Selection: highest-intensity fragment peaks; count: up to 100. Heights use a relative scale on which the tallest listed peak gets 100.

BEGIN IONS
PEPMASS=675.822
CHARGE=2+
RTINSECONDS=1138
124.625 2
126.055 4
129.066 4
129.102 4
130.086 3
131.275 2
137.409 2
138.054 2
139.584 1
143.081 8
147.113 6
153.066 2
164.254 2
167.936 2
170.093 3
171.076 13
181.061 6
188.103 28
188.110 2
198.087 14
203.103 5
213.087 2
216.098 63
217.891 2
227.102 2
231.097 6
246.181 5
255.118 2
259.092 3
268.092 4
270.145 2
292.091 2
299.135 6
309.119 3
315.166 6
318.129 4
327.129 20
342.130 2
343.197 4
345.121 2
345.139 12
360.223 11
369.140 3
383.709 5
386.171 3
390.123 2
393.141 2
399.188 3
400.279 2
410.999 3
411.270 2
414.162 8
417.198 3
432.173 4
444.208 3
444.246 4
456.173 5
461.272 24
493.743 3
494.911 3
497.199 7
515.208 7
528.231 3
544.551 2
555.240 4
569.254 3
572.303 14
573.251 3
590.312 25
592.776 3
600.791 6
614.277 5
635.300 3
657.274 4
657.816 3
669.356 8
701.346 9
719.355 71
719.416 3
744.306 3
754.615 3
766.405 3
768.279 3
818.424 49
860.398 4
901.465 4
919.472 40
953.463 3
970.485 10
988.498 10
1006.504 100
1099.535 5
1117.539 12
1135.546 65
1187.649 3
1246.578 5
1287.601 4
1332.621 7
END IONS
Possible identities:
* NTESTVEETNVK, confident, 99%
Modifications: none
Calculated mass: 1349.6311 Da
Measured neutral mass: 1349.629 Da
Order not shown by the fragments: N1-T2
Labelled peaks: 1006.504 (y9); 719.355 (y6); 1135.546 (y10); 216.098 (b2); 818.424 (y7); 919.472 (y8); 188.103 (a2); 590.312 (y5); 461.272 (y4); 327.129 (b3-H2O); 572.303 (y5-H2O); 198.087 (b2-H2O); 345.139 (b3); 1117.539 (y10-H2O); 360.223 (y3); 988.498 (y9-H2O); 701.346 (y6-H2O); 414.162 (b4-H2O); 515.208 (b5-H2O); 231.097 (int TE); 147.113 (y1); 315.166 (int TNV); 246.181 (y2); 203.103 (int TE-CO); 614.277 (b6-H2O); 318.129 (int TES); 901.465 (y8-H2O); 432.173 (b4); 129.102 (y1-H2O); 444.246 (y4-NH3); 343.197 (y3-NH3); 130.086 (y1-NH3); 259.092 (int EE); 744.306 (b7-NH3); 417.198 (int ESTV); 444.208 (int ETNV); 213.087 (int TE-H2O)

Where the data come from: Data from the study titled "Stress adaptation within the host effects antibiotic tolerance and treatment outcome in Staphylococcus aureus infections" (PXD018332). The sample was sourced from Staphylococcus aureus. Sample details: extract: insoluble protein fraction, trypsin digest. Proteins were proteolysed with trypsin. The instrument was Q Exactive.